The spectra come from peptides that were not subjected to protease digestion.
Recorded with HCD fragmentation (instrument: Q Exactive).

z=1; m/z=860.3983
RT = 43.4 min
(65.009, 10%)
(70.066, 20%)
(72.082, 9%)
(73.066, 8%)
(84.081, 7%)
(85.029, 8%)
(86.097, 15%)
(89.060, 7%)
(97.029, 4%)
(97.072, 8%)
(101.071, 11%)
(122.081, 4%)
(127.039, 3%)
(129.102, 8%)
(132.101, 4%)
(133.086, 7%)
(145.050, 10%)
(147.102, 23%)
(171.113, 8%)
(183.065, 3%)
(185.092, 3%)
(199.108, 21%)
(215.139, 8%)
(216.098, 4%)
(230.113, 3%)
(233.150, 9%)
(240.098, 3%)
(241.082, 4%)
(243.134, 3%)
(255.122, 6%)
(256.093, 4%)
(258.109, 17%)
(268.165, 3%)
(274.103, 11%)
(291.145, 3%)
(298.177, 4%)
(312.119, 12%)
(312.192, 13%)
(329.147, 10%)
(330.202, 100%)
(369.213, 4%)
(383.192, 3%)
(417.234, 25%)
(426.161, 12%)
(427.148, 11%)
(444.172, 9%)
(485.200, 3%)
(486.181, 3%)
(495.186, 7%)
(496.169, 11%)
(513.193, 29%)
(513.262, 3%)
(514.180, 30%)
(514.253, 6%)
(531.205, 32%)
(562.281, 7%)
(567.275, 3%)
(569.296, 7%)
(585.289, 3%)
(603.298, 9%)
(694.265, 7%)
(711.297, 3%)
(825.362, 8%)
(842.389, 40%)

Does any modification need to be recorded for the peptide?
No.

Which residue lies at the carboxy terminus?
L/I (leucine or isoleucine).

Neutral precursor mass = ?
859.391 Da [(m/z − 1.00728) × 1].

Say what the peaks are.
132.101 (y1 +L) | 233.150 (y2 +T) | 330.202 (y3 +P) | 417.234 (y4 +S) | 603.298 (y6 +AD) | 258.109 (b2 +QE) | 329.147 (b3 +A) | 444.172 (b4 +D) | 531.205 (b5 +S) | 215.139 (y2-H2O) | 312.192 (y3-H2O) | 514.253 (y5-H2O) | 585.289 (y6-H2O) | 426.161 (b4-H2O) | 427.148 (b4-NH3) | 513.193 (b5-H2O) | 514.180 (b5-NH3) | 711.297 (b7-H2O) | 101.071 (a1) | 230.113 (a2) | 842.389 (precursor-H2O) | 171.113 (PT-CO internal) | 185.092 (SP internal) | 199.108 (PT internal) | 256.093 (ADS-H2O internal) | 274.103 (ADS internal) | 70.066 (P immonium) | 86.097 (L/I immonium)

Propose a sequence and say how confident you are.
QEADSPTL
ID confidence: firm, 99%
Alternative assignments: none in contention

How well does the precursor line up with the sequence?
Since the calculated m/z is 860.3996, the error works out to -1.5 ppm.

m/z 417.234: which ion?
The peak at m/z 417.234 belongs to y4, i.e. the last 4 residues (SPTL), charge 1+.